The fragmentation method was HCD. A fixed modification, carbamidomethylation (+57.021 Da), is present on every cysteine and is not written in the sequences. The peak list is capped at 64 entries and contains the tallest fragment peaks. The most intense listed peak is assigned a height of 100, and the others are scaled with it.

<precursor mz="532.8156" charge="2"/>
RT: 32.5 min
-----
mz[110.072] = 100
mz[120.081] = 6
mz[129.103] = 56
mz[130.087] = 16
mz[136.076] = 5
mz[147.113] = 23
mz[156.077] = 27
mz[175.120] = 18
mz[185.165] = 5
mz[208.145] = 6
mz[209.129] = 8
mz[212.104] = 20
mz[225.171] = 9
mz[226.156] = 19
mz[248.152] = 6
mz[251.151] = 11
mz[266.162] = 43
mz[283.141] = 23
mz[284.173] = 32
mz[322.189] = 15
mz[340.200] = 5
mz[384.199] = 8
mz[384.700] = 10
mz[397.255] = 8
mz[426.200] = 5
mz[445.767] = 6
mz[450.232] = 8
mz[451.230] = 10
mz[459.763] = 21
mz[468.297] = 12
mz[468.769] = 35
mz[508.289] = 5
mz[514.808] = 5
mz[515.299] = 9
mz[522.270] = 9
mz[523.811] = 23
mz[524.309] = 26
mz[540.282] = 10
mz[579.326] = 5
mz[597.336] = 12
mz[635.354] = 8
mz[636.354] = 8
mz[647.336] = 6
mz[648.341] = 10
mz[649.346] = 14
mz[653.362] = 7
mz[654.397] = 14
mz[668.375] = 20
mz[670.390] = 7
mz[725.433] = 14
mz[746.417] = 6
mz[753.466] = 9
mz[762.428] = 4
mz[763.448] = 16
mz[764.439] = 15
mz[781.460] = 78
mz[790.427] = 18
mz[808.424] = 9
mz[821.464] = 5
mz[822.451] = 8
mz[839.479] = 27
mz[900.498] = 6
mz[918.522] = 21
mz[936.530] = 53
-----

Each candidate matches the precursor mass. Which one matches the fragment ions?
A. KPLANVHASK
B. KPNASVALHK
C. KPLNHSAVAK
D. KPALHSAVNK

B. Matched b and y ion counts: 8 for A, 16 for B, 7 for C and 7 for D.

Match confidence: near certain, 99%
Ions assigned:
* 110.07 = H immonium
* 781.46 = b8
* 129.10 = y1-H2O
* 936.53 = y9
* 266.16 = y2-H2O
* 468.77 = y9²⁺
* 284.17 = y2
* 839.48 = y8
* 524.31 = precursor-H2O²⁺+i
* 147.11 = y1
* 523.81 = precursor-H2O²⁺
* 283.14 = internal PNA
* 918.52 = b9
* 459.76 = b9²⁺
* 668.38 = b7
* 212.10 = internal PN
* 226.16 = b2
* 763.45 = b8-H2O
* 130.09 = y1-NH3
* 764.44 = b8-NH3
* 322.19 = b3-H2O
* 725.43 = y7
* 654.40 = y6
* 468.30 = y4
* 597.34 = b6
* 251.15 = internal LH
* 540.28 = internal PNASVA
* 753.47 = a8
* 397.26 = y3
* 209.13 = b2-NH3
* 822.45 = y8-NH3
* 208.15 = b2-H2O
* 821.46 = y8-H2O
* 579.33 = b6-H2O
* 340.20 = b3